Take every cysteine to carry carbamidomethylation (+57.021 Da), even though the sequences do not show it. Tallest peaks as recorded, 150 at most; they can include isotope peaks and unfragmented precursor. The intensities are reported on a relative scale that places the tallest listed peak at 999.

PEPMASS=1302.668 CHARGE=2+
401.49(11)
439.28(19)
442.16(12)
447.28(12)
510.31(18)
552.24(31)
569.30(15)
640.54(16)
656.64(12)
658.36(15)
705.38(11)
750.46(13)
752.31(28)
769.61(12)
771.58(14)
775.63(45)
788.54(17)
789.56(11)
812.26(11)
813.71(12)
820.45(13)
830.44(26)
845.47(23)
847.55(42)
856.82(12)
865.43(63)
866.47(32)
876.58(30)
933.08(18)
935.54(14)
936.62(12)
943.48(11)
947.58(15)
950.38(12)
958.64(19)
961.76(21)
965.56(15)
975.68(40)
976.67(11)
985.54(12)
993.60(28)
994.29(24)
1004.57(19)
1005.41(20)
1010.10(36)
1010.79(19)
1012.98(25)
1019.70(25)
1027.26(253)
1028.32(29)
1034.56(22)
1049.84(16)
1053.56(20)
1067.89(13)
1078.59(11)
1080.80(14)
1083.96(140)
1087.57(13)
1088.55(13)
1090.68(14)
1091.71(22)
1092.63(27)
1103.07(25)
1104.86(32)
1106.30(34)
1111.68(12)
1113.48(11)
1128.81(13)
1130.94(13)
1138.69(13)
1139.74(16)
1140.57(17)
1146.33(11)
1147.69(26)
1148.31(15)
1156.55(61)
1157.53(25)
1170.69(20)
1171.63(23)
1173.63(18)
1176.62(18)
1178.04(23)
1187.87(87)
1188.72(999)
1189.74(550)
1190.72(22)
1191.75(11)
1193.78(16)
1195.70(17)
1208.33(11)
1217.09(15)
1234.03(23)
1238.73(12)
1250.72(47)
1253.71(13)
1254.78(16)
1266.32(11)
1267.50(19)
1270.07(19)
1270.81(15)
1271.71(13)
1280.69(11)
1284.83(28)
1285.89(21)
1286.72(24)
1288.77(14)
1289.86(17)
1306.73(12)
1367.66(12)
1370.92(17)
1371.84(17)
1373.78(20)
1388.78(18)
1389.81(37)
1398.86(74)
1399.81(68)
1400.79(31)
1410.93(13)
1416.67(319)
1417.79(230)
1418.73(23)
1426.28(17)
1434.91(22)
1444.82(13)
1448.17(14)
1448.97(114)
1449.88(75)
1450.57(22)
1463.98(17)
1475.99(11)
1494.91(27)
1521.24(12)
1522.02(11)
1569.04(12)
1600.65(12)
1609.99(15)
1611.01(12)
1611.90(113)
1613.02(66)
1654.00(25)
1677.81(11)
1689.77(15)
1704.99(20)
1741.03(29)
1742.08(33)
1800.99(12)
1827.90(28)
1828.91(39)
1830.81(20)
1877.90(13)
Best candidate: FYQLPQSEYFLPSQTNFIFVK(+8), very high, 99%
Intensity explained: 60% | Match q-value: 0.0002 | Measured neutral mass: 2603.321 Da | Stretches of unproven order: F1-Y2, P5-Q6, F10-L11, S13-Q14, N16-K21
What each peak is:
  552.24 b(4)
  775.63 y(6)
  847.55 b(7)-17
  876.58 y(7)
  993.60 b(8)
  1027.26 y(17)^2
  1083.96 y(18)^2
  1091.71 y(9)
  1147.69 y(19)^2
  1156.55 b(9)
  1157.53 b(9) iso1
  1171.63 y(10)-17
  1188.72 y(10)
  1189.74 y(10) iso1
  1284.83 y(11)-17
  1285.89 y(11)-17 iso1
  1286.72 b(10)-17
  1398.86 b(11)-18
  1416.67 b(11)
  1417.79 b(11) iso1
  1448.97 y(12)
  1449.88 y(12) iso1
  1611.90 y(13)
  1613.02 y(13) iso1
  1741.03 y(14)
  1742.08 y(14) iso1
  1827.90 y(15)

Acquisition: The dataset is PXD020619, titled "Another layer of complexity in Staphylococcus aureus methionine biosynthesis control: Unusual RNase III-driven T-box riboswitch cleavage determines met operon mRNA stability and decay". Sample origin: Staphylococcus aureus subsp. aureus str. Newman. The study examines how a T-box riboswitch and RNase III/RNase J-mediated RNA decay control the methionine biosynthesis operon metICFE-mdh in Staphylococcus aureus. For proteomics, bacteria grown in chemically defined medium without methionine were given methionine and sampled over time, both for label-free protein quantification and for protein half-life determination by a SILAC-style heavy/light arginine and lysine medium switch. Proteins were cut into peptides with trypsin. The method of fragmentation was CID. Fragment masses are of low resolution, good to about 0.5 m/z.